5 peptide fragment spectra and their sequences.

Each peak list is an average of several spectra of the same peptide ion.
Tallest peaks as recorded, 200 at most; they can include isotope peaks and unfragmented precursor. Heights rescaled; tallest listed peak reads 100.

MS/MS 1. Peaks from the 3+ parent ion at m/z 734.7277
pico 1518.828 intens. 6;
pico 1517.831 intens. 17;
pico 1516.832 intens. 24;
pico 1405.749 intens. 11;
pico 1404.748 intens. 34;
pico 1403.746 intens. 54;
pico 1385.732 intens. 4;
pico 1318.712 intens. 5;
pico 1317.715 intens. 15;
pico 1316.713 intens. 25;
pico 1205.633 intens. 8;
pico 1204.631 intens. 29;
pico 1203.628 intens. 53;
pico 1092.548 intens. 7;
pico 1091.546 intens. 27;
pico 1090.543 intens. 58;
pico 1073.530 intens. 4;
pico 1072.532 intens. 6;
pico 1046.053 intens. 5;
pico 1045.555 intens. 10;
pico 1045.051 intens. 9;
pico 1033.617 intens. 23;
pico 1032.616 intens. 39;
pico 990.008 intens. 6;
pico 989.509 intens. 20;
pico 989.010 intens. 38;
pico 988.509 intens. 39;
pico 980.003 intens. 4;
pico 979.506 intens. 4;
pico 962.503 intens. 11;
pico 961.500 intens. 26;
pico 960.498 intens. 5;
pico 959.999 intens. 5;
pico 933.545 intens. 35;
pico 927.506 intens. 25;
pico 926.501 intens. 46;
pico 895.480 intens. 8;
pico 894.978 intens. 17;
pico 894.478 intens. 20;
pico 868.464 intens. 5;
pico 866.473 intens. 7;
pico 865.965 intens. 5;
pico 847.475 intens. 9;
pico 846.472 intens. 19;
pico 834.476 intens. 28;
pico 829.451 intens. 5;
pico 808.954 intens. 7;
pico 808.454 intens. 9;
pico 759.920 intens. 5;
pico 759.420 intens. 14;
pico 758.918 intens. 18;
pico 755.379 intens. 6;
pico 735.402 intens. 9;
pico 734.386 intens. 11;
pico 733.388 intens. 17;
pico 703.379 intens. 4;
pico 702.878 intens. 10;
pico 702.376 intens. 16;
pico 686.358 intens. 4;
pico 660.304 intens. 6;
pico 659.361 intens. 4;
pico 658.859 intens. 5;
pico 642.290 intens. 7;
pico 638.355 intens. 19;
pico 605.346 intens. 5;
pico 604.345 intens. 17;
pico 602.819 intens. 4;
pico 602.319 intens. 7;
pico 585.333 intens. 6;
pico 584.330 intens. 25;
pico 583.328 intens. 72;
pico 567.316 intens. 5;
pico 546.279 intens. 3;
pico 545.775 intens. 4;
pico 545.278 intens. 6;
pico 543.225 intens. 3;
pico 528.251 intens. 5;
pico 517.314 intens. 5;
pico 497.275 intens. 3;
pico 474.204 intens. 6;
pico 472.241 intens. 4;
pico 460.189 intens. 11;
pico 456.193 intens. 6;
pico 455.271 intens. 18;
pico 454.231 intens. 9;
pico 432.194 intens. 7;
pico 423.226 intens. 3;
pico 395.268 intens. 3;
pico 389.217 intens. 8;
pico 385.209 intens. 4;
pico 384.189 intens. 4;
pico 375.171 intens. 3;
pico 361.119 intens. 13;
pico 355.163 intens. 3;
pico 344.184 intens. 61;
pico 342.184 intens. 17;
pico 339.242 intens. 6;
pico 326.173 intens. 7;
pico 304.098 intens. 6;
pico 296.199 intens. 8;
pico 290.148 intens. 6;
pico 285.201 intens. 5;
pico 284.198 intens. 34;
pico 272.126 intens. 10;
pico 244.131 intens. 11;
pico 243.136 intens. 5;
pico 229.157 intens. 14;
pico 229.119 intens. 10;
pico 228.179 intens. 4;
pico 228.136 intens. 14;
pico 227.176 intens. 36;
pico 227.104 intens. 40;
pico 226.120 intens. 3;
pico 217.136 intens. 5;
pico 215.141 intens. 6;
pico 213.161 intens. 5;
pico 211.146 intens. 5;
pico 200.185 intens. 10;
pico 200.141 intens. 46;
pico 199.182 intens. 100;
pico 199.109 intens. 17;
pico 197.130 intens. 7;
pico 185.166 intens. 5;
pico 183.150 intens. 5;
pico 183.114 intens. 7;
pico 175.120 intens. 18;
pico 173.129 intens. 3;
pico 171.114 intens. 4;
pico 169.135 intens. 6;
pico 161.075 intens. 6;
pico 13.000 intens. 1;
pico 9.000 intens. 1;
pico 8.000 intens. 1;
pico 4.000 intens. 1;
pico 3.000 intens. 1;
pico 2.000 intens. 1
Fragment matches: 175.120 = y1; 290.148 = y2; 389.217 = y3; 517.314 = y4; 604.345 = y5; 846.472 = y7; 961.500 = y8; 1090.543 = y9; 1203.628 = y10; 602.319 = y10 2+; 1316.713 = y11; 658.859 = y11 2+; 1403.746 = y12; 702.376 = y12 2+; 1516.832 = y13; 758.918 = y13 2+; 808.454 = y14 2+; 865.965 = y15 2+; 894.478 = y16 2+; 959.999 = y17 2+; 988.509 = y18 2+; 1045.051 = y19 2+; 227.176 = b2; 284.198 = b3; 686.358 = b7; 829.451 = y7-NH3; 1072.532 = y9-H2O; 1385.732 = y12-H2O; 979.506 = y18-H2O 2+; 868.464 = b9-H2O; 199.182 = a2; 171.114 = int(LG); 185.166 = int(VL-CO); 213.161 = int(VL); 215.141 = int(IE-CO); 229.119 = int(DI); 243.136 = int(IE); 272.126 = int(GDV); 304.098 = int(MGD); 361.119 = int(GMGD); 385.209 = int(GDVL); 200.185 = a2 iso1; 228.179 = b2 iso1; 285.201 = b3 iso1; 602.819 = y10 2+ iso1; 605.346 = y5 iso1; 659.361 = y11 2+ iso1; 702.878 = y12 2+ iso1; 703.379 = y12 2+ iso2; 759.420 = y13 2+ iso1; 759.920 = y13 2+ iso2; 808.954 = y14 2+ iso1; 847.475 = y7 iso1; 866.473 = y15 2+ iso1; 894.978 = y16 2+ iso1; 895.480 = y16 2+ iso2; 960.498 = y17 2+ iso1; 962.503 = y8 iso1; 980.003 = y18-H2O 2+ iso1; 989.010 = y18 2+ iso1; 989.509 = y18 2+ iso2; 990.008 = y18 2+ iso3; 1045.555 = y19 2+ iso1; 1046.053 = y19 2+ iso2; 1073.530 = y9-H2O iso1; 1091.546 = y9 iso1; 1092.548 = y9 iso2; 1204.631 = y10 iso1; 1205.633 = y10 iso2; 1317.715 = y11 iso1; 1318.712 = y11 iso2; 1404.748 = y12 iso1; 1405.749 = y12 iso2; 1517.831 = y13 iso1; 1518.828 = y13 iso2
Suggested sequence: ILGMGDVLSLIEDIESKVDR (near certain, 99%)
Modified residues: none
Intensity explained: 59%
Protein's organism: Escherichia coli

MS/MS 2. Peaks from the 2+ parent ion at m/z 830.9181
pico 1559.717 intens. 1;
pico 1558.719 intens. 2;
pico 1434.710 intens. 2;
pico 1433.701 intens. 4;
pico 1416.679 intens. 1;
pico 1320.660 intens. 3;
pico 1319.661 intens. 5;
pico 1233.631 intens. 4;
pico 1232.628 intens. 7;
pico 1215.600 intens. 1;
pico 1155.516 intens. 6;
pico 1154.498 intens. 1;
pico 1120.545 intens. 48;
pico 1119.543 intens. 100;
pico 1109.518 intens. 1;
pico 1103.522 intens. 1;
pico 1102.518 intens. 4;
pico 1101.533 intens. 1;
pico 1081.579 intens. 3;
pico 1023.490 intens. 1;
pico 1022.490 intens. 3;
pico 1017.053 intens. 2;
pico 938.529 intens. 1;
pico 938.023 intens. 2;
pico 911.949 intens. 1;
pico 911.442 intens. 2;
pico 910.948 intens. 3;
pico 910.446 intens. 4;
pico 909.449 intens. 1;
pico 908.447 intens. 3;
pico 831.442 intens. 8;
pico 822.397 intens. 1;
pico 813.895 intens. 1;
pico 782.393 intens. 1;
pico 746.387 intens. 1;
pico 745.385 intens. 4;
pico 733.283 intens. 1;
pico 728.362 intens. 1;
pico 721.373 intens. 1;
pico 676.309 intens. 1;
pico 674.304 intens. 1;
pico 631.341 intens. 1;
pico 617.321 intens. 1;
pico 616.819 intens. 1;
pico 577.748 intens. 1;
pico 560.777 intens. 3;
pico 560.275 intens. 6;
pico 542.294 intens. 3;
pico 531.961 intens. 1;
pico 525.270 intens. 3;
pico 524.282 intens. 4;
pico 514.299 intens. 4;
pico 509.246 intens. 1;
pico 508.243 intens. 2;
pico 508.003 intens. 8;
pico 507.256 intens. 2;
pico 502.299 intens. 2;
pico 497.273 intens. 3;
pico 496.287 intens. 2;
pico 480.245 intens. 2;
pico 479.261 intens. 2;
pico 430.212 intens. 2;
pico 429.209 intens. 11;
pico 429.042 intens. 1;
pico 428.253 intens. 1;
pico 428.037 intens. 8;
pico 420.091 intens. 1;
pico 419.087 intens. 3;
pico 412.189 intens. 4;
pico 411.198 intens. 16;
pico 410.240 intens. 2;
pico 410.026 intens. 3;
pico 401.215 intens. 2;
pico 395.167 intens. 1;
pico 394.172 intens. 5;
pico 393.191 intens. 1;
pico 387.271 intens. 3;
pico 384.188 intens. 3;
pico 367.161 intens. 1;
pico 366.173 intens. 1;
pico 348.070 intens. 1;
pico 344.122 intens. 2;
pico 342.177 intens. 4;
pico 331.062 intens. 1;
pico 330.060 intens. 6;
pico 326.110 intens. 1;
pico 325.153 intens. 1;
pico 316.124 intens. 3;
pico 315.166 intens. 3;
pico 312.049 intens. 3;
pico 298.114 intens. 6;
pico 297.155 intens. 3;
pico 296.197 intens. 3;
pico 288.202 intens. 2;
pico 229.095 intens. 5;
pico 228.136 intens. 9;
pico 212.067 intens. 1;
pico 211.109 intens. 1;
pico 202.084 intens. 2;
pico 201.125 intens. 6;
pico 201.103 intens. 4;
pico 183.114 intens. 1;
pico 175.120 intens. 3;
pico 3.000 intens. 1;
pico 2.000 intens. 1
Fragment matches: 175.120 = y1; 288.202 = y2; 387.271 = y3; 502.299 = y4; 631.341 = y5; 745.385 = y6; 908.447 = y7; 1022.490 = y8; 1119.543 = y9; 560.275 = y9 2+; 1232.628 = y10; 616.819 = y10 2+; 1319.661 = y11; 1433.701 = y12; 228.136 = b2; 342.177 = b3; 429.209 = b4; 542.294 = b5; 728.362 = y6-NH3; 1101.533 = y9-H2O; 1102.518 = y9-NH3; 1215.600 = y10-NH3; 1416.679 = y12-NH3; 211.109 = b2-NH3; 325.153 = b3-NH3; 411.198 = b4-H2O; 524.282 = b5-H2O; 525.270 = b5-NH3; 401.215 = a4; 514.299 = a5; 822.397 = precursor-NH3 2+; 183.114 = int(SL-H2O); 201.125 = int(SL); 202.084 = int(NS); 229.095 = int(NN); 297.155 = int(NSL-H2O); 298.114 = int(NNS-H2O); 315.166 = int(NSL); 316.124 = int(NNS); 733.283 = int(PNYNED); 430.212 = b4 iso1; 560.777 = y9 2+ iso1; 617.321 = y10 2+ iso1; 746.387 = y6 iso1; 909.449 = y7 iso1; 1023.490 = y8 iso1; 1103.522 = y9-NH3 iso1; 1120.545 = y9 iso1; 1233.631 = y10 iso1; 1320.660 = y11 iso1; 1434.710 = y12 iso1
Suggested sequence: INNSLPNYNEDVLR (near certain, 99%)
Modified residues: none
Intensity explained: 72%
Protein's organism: Escherichia coli

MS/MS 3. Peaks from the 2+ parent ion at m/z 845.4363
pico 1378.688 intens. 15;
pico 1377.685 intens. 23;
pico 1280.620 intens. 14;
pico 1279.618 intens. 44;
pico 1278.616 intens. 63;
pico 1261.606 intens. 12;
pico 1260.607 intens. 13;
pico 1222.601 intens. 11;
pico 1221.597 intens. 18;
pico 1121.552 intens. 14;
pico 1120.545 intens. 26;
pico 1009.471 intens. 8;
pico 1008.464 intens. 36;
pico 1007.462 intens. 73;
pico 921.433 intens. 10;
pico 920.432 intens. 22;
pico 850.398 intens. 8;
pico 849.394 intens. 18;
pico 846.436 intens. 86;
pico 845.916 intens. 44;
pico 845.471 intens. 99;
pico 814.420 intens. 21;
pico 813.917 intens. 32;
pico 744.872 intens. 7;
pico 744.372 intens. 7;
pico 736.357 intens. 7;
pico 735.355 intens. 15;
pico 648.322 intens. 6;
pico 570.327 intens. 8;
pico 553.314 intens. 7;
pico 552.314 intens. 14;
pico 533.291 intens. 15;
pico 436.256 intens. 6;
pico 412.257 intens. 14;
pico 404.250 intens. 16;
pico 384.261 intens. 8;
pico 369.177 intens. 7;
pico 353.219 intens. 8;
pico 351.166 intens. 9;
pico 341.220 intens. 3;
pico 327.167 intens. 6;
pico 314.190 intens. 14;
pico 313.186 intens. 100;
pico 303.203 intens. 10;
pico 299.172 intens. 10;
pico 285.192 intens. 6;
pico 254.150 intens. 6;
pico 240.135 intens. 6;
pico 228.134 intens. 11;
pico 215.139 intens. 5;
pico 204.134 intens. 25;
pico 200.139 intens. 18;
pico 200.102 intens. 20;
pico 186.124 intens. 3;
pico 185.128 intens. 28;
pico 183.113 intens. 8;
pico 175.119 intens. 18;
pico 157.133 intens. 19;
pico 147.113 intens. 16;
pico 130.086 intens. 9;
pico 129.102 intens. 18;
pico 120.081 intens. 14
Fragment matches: 147.113 = y1; 204.134 = y2; 303.203 = y3; 404.250 = y4; 533.291 = y5; 648.322 = y6; 735.355 = y7; 849.394 = y8; 920.432 = y9; 1007.462 = y10; 1120.545 = y11; 1221.597 = y12; 1278.616 = y13; 1377.685 = y14; 185.128 = b2; 313.186 = b3; 412.257 = b4; 570.327 = b6; 129.102 = y1-H2O; 130.086 = y1-NH3; 186.124 = y2-H2O; 1260.607 = y13-H2O; 744.372 = y15-H2O 2+; 552.314 = b6-H2O; 157.133 = a2; 285.192 = a3; 384.261 = a4; 200.102 = int(AQ); 200.139 = int(QV-CO); 215.139 = int(TI); 228.134 = int(QV); 299.172 = int(AQV); 314.190 = b3 iso1; 553.314 = b6-H2O iso1; 736.357 = y7 iso1; 744.872 = y15-H2O 2+ iso1; 850.398 = y8 iso1; 921.433 = y9 iso1; 1008.464 = y10 iso1; 1009.471 = y10 iso2; 1121.552 = y11 iso1; 1222.601 = y12 iso1; 1261.606 = y13-H2O iso1; 1279.618 = y13 iso1; 1280.620 = y13 iso2; 1378.688 = y14 iso1
Suggested sequence: IAQVGTISANSDETVGK (near certain, 99%)
Modified residues: none
Intensity explained: 70%
Protein's organism: Escherichia coli

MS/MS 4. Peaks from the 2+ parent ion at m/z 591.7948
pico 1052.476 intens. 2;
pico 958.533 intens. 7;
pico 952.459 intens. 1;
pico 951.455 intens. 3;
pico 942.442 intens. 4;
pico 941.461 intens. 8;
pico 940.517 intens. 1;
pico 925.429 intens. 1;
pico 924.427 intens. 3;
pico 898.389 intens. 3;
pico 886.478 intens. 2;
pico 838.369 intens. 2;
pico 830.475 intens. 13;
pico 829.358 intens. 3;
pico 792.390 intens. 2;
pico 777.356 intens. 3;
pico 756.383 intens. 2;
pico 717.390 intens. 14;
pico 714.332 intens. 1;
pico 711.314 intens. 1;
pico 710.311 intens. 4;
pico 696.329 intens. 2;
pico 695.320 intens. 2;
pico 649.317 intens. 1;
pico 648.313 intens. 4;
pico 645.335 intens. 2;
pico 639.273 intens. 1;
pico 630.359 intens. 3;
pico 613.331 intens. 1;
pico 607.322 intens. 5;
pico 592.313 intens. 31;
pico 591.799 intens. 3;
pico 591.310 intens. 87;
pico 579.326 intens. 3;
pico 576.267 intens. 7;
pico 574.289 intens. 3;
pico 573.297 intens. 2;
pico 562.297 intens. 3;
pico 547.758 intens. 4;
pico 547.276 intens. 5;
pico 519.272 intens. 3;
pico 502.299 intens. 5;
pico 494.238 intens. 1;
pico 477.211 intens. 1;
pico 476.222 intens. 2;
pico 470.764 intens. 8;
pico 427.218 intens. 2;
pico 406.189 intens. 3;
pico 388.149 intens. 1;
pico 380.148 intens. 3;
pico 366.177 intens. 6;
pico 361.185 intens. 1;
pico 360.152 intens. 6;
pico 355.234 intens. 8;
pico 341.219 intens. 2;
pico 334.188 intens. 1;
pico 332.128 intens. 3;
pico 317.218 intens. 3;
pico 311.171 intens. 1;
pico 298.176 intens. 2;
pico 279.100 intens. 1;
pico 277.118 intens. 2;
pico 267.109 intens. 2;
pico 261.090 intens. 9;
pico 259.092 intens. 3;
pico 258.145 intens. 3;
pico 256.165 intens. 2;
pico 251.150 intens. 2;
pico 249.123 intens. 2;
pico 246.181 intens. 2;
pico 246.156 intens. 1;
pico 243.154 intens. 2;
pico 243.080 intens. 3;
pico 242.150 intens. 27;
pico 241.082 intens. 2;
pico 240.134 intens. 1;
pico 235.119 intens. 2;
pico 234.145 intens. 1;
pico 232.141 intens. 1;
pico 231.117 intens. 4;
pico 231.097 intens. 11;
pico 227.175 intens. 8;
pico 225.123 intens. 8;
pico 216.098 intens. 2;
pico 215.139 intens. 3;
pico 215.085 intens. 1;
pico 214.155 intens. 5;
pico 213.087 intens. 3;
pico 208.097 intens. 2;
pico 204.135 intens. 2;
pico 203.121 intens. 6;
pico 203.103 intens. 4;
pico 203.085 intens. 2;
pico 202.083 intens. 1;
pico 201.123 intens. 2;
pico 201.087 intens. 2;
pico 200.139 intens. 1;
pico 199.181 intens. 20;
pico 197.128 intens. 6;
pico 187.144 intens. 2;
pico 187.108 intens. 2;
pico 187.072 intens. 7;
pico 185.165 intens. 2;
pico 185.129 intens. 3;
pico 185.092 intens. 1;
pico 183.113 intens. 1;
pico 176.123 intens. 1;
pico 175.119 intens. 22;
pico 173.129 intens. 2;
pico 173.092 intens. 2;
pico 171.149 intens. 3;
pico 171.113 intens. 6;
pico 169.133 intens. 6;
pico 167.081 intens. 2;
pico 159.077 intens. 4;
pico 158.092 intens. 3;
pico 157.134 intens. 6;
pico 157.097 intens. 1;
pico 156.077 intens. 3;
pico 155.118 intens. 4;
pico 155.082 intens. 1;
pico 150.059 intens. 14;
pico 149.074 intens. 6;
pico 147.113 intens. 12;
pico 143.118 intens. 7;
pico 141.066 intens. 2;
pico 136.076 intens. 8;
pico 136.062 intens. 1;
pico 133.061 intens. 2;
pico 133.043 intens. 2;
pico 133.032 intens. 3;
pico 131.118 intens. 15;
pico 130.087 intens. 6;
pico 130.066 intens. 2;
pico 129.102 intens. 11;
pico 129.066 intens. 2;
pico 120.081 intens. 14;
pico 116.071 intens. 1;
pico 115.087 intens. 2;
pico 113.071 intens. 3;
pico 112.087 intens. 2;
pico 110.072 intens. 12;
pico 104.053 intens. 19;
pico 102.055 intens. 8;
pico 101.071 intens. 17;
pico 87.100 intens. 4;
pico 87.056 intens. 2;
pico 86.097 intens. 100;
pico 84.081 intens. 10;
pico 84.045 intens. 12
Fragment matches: 150.059 = y1; 279.100 = y2; 380.148 = y3; 576.267 = y5; 242.150 = b2; 341.219 = b3; 607.322 = b5; 261.090 = y2-H2O; 695.320 = y6-H2O; 1052.476 = y9-NH3; 225.123 = b2-NH3; 886.478 = b8-H2O; 214.155 = a2; 579.326 = a5; 591.799 = precursor 2+; 298.176 = int(PVT); 334.188 = int(HPV); 366.177 = int(VEH); 427.218 = int(PVTE); 494.238 = int(QVEH); 84.045 = immonium E-H2O; 86.097 = immonium L/I; 101.071 = immonium Q; 102.055 = immonium E; 104.053 = immonium M; 110.072 = immonium H; 87.100 = immonium L/I iso1; 243.154 = b2 iso1; 696.329 = y6-H2O iso1
Suggested sequence: IQVEHPVTEM (very likely, 90%)
Modified residues: none
Intensity explained: 32%
Protein's organism: Escherichia coli

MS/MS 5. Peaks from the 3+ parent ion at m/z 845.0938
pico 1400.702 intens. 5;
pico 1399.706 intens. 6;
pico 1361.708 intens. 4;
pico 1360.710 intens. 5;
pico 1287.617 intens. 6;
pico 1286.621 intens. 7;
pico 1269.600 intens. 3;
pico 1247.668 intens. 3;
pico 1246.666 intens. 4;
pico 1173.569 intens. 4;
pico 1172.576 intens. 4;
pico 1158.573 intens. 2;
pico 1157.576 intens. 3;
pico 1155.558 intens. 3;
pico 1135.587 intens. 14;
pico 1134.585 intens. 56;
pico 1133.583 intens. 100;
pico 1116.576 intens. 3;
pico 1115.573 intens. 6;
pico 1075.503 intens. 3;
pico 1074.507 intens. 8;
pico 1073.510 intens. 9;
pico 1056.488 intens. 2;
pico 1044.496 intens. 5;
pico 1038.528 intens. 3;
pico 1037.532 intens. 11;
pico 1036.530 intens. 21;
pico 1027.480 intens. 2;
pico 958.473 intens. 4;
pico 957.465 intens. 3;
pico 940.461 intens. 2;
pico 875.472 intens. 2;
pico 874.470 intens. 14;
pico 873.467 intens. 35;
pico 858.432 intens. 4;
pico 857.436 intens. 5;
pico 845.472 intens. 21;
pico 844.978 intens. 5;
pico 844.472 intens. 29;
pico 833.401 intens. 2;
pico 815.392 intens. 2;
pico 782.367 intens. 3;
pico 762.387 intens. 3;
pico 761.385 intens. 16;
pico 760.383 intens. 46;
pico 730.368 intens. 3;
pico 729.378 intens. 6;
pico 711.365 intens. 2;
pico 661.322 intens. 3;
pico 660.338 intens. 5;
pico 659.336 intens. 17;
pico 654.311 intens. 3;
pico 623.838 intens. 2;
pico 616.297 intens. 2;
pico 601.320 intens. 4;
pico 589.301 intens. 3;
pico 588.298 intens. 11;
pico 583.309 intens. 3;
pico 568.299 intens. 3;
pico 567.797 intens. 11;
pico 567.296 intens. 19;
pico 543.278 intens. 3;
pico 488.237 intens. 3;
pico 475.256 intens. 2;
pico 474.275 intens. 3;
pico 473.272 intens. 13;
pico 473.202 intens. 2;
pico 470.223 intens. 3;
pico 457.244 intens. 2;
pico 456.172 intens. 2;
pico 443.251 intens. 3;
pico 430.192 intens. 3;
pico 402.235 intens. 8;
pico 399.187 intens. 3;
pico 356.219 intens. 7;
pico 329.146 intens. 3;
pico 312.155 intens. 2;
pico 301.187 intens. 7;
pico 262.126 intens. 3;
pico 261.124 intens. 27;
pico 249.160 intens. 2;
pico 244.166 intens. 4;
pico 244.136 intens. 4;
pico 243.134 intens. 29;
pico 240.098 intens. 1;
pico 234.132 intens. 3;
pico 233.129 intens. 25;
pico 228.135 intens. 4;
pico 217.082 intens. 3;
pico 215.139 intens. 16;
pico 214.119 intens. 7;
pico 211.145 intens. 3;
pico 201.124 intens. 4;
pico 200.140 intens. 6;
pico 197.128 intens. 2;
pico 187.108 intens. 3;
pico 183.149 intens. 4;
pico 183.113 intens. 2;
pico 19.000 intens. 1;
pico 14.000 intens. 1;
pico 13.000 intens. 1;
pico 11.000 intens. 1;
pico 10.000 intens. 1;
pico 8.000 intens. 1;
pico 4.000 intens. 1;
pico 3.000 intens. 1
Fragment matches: 244.166 = y2; 301.187 = y3; 402.235 = y4; 473.272 = y5; 588.298 = y6; 659.336 = y7; 760.383 = y8; 873.467 = y9; 1036.530 = y10; 1133.583 = y11; 567.296 = y11 2+; 1246.666 = y12; 623.838 = y12 2+; 243.134 = b2; 356.219 = b3; 443.251 = b4; 601.320 = b6; 729.378 = b7; 857.436 = b8; 1073.510 = b10; 1172.576 = b11; 228.135 = y5-H2O 2+; 1115.573 = y11-H2O; 583.309 = b6-H2O; 711.365 = b7-H2O; 1056.488 = b10-NH3; 1155.558 = b11-NH3; 1269.600 = b12-H2O; 215.139 = a2; 183.113 = int(LS-H2O); 183.149 = int(LP-CO); 201.124 = int(LS); 211.145 = int(LP); 217.082 = int(TD); 233.129 = int(PY-CO); 261.124 = int(PY); 473.202 = int(QQTD); 475.256 = int(PYIT); 661.322 = int(PYITAD); 234.132 = int(PY-CO) iso1; 244.136 = b2 iso1; 262.126 = int(PY) iso1; 474.275 = y5 iso1; 567.797 = y11 2+ iso1; 568.299 = y11 2+ iso2; 589.301 = y6 iso1; 660.338 = y7 iso1; 761.385 = y8 iso1; 762.387 = y8 iso2; 858.432 = b8 iso1; 874.470 = y9 iso1; 875.472 = y9 iso2; 1037.532 = y10 iso1; 1038.528 = y10 iso2; 1074.507 = b10 iso1; 1075.503 = b10 iso2; 1116.576 = y11-H2O iso1; 1134.585 = y11 iso1; 1135.587 = y11 iso2; 1173.569 = b11 iso1; 1247.668 = y12 iso1
Suggested sequence: IELSSAQQTDVN[+0.9840]LPYITADATGPK (near certain, 99%)
Modified residues: deamidation on N12
Intensity explained: 79%
Protein's organism: Escherichia coli

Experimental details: Species sampled: Escherichia coli. MS/MS fragmentation: HCD.